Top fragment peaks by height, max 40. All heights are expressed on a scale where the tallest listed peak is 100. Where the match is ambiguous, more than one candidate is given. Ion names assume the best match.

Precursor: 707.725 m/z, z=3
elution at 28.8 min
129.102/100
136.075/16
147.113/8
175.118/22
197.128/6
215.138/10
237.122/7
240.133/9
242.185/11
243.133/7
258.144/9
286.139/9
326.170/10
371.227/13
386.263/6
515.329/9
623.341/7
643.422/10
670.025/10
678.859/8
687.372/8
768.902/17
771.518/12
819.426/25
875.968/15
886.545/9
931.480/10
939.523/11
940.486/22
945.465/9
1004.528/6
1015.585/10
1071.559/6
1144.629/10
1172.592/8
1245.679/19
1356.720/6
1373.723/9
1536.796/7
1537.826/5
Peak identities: 175.118 y1, 515.329 y4, 643.422 y5, 771.518 y6, 386.263 y6²⁺, 886.545 y7, 1015.585 y8, 1144.629 y9, 1245.679 y10, 623.341 y10²⁺, 1373.723 y11, 687.372 y11²⁺, 1536.796 y12, 768.902 y12²⁺, 819.426 y13²⁺, 875.968 y14²⁺, 940.486 y15²⁺, 1004.528 y16²⁺, 670.025 y16³⁺, 242.185 b2, 371.227 b3, 678.859 y11-NH3²⁺, 931.480 y15-H2O²⁺, 197.128 int(LT-H2O), 215.138 int(LT), 240.133 int(KE-H2O), 243.133 int(EL), 258.144 int(KE), 136.075 immonium Y
Candidate: IKELTYQTEEDKKNLLR (0.99)
PTMs: none | Calculated mass: 2120.1477 Da | Protein: Myosin-6 (MYH6, P13533) | Protein positions: 1849-1865 | Order not fixed by the main ion series: N14-L16

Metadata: The biological material was derived from Homo sapiens. Sample details: clinical group: histologically normal; time: fetal; material: heart; extract: basic reversed-phase peptide fractionation; method: basic reversed-phase fractionation, LTQ Orbitrap Elite; fraction: 16. Digestion of the proteins employed trypsin. Peptide fragmentation: HCD.